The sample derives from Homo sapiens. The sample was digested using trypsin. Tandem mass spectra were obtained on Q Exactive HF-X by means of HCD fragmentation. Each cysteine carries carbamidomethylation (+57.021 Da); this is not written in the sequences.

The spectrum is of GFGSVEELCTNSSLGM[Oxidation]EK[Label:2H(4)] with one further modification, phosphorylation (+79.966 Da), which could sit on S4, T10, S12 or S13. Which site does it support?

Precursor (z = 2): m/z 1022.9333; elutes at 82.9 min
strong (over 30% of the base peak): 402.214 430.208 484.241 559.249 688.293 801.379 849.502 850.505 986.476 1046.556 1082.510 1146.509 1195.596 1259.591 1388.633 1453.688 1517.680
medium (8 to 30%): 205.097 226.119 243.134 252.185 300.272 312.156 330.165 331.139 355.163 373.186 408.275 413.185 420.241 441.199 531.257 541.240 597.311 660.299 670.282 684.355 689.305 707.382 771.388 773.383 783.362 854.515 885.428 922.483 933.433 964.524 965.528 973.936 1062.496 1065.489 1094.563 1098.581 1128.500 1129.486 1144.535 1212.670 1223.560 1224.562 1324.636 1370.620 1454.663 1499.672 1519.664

S4 carries the modification: GFGS[Phospho]VEELCTNSSLGM[Oxidation]EK[Label:2H(4)]. It is S4, and not T10, that fits y9 at 986.476, y10 at 1146.509 and y11 at 1259.591. S4 fits y9 at 986.476, y10 at 1146.509 and y11 at 1259.591; the alternative, S12, fails to. Localization to S4 is in line with y9 at 986.476, y10 at 1146.509 and y11 at 1259.591; localization to S13 is not.

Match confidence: very high, 99%
Marked peaks:
y4	484.241
y6	684.355
y7	771.388
y8	885.428
y9	986.476
y10	1146.509
y11	1259.591
y12	1388.633
y13	1517.680
b2	205.097
y4-CH4SO	420.241
y9-CH4SO	922.483
y10-CH4SO	1082.510
y10-H2O	1128.500
y10-NH3	1129.486
y11-CH4SO	1195.596
y12-CH4SO	1324.636
y12-H2O	1370.620
y13-CH4SO	1453.688
y13-H2O	1499.672
b4-H3PO4	331.139
b5-H3PO4	430.208
b6-H3PO4	559.249
b7-H3PO4	688.293
b8-H3PO4	801.379
precursor-H3PO4 2+	973.936
int EL	243.134